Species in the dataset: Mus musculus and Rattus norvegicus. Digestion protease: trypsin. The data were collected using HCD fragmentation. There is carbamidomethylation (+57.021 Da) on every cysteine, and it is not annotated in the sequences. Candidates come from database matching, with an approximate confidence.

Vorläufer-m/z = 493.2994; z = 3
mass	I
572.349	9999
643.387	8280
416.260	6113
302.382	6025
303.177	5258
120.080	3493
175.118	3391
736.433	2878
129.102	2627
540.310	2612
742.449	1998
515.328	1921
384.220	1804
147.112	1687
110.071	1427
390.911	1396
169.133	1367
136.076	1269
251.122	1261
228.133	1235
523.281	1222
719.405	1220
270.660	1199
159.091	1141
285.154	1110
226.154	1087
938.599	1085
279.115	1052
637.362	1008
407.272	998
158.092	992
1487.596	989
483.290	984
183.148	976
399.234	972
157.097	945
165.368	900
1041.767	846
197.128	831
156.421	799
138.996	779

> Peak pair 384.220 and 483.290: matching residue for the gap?
The gap is 99.070, which matches valine (V), residue mass 99.068.

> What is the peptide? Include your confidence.
VGINVGPVVAGVIGAR
Conf.: 99%

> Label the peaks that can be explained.
572.349  y6
643.387  y7
416.260  y4
303.177  y3
175.118  y1
736.433  b8
129.102  a2
540.310  b6
742.449  y8
515.328  y5
384.220  b4
169.133  PV-CO internal
228.133  IN internal
523.281  b6-NH3
719.405  b8-NH3
285.154  GIN internal
637.362  b7
158.092  y1-NH3
483.290  b5
399.234  y4-NH3
157.097  b2
197.128  PV internal

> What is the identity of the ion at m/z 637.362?
Ion: b7. m/z: 637.362. Corresponds to the first 7 residues (VGINVGP), charge 1+.

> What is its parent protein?
Adenylate cyclase type 1 (Adcy1, O88444, Mus musculus), residues 976 to 991; number of other genes with the same peptide: 1.

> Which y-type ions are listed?
y1, y3, y4, y5, y6, y7 and y8.